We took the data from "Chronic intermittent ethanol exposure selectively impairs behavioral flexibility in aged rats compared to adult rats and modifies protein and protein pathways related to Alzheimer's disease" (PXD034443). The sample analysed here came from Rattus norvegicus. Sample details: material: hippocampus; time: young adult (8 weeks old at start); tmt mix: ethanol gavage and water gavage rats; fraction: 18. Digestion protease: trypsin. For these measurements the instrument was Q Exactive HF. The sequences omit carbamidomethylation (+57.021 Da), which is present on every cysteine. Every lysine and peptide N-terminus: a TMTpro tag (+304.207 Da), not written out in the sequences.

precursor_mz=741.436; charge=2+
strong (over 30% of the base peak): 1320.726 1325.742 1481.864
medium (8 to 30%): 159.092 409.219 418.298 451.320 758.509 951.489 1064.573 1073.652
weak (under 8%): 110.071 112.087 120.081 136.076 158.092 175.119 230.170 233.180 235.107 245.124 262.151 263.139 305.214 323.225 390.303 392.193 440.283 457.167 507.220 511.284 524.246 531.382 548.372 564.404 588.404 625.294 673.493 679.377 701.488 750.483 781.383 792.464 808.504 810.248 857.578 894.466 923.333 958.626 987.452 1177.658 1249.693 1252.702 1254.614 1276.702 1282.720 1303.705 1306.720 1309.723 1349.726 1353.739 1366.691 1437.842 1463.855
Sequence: LLGLGVTDFSR
Confidence in the match: confident, 99%
Other candidates: -
Mods: only the fixed ones
Molecular formula: C61[13C]7H113N15[15N]2O19
Theoretical neutral mass: 1480.8574 Da
Backbone bonds with an ion: 10 of 10
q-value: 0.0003
Order not shown by the fragments: none
Fragment matches: 175.119 -> y1, 262.151 -> y2, 409.219 -> y3, 524.246 -> y4, 625.294 -> y5, 781.383 -> y7, 894.466 -> y8, 951.489 -> y9, 1064.573 -> y10, 418.298 -> b1, 531.382 -> b2, 588.404 -> b3, 701.488 -> b4, 758.509 -> b5, 857.578 -> b6, 958.626 -> b7, 1073.652 -> b8, 158.092 -> y1-NH3, 245.124 -> y2-NH3, 392.193 -> y3-NH3, 507.220 -> y4-NH3, 390.303 -> a1, 673.493 -> a4, 1481.864 -> p, 112.087 -> immonium R-NH3, 120.081 -> immonium F, 305.214 -> intact tag